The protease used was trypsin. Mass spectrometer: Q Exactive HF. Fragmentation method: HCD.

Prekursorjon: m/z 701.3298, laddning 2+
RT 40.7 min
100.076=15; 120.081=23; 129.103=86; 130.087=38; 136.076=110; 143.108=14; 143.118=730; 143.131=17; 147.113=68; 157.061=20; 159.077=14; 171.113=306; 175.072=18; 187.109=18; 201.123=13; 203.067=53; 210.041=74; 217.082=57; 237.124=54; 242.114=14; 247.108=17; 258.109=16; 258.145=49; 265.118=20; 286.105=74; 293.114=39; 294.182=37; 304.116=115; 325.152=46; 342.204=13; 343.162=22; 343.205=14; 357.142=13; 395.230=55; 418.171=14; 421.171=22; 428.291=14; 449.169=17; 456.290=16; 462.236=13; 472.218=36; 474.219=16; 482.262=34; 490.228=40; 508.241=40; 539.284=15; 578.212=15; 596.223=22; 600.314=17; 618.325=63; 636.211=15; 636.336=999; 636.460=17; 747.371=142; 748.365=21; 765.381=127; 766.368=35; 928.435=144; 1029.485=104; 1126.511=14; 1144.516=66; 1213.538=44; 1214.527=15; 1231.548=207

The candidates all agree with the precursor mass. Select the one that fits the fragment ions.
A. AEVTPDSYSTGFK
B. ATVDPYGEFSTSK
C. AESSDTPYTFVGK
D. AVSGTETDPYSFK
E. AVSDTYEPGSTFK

E.

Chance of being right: 0.99
Fragment annotation: 120.081 -> imm F | 129.103 -> y1-H2O | 130.087 -> y1-NH3 | 136.076 -> imm Y | 143.118 -> a2 | 147.113 -> y1 | 171.113 -> b2 | 175.072 -> int(SD-CO) | 187.109 -> int(VS) | 203.067 -> int(SD) | 217.082 -> int(DT) | 237.124 -> int(TY-CO) | 242.114 -> int(PGS) | 247.108 -> int(TY-H2O) | 258.145 -> b3 | 265.118 -> int(TY) | 286.105 -> int(SDT-H2O) | 293.114 -> int(YE) | 294.182 -> y2 | 304.116 -> int(SDT) | 343.162 -> int(PGST) | 395.230 -> y3 | 474.219 -> b5 | 482.262 -> y4 | 490.228 -> int(PGSTF) | 539.284 -> y5 | 618.325 -> y6-H2O | 636.336 -> y6 | 747.371 -> y7-H2O | 765.381 -> y7 | 928.435 -> y8 | 1029.485 -> y9 | 1126.511 -> y10-H2O | 1144.516 -> y10 | 1213.538 -> y11-H2O | 1214.527 -> y11-NH3 | 1231.548 -> y11